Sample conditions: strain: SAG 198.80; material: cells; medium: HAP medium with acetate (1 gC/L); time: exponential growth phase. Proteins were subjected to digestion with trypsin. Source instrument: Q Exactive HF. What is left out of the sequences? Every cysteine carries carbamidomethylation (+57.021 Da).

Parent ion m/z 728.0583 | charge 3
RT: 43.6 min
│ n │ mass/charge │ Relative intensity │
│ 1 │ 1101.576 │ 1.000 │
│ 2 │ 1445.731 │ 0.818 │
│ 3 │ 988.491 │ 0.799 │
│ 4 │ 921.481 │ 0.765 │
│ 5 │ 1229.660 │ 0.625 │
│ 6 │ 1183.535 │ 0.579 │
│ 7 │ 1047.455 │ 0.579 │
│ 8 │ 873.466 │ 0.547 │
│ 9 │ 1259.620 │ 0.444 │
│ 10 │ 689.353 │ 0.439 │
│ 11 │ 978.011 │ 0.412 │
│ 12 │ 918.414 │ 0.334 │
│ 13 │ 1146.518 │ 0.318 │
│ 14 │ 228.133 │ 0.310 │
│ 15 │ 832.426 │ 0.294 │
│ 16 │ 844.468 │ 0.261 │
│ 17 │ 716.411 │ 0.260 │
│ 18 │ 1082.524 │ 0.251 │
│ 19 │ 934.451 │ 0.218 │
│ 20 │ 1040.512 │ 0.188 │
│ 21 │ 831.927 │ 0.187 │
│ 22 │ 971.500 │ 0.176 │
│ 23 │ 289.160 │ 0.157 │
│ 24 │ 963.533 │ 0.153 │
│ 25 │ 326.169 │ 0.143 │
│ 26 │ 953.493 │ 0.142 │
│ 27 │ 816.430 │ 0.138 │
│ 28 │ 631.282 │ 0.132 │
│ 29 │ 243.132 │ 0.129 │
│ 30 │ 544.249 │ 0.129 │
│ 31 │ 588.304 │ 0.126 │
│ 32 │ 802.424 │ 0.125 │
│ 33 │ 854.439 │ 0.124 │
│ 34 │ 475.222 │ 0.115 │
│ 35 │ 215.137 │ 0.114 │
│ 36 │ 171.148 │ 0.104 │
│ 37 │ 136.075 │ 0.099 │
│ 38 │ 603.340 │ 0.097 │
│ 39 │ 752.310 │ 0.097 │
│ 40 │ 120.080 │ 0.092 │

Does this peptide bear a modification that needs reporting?
No.

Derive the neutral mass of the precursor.
Using (m/z − 1.00728) × 3, the mass is 2181.153 Da.

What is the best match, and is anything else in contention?
VQLPDLASEKLDALTIADNR, 99%

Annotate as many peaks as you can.
ion	m/z
internal-LT	215.137
b2	228.133
y2	289.160
internal-LPD	326.169
y4	475.222
y5	588.304
y6	689.353
y7	802.424
y8	873.466
y17^2	921.481
b9	953.493
y18^2	978.011
y9	988.491
y10	1101.576
y11	1229.660
y13	1445.731
Probably co-isolated: VVESYGCQLVEGVMSHEMK [z=3] - y4 544.249, y5 631.282, y8 918.414, y9 1047.455, y10 1146.518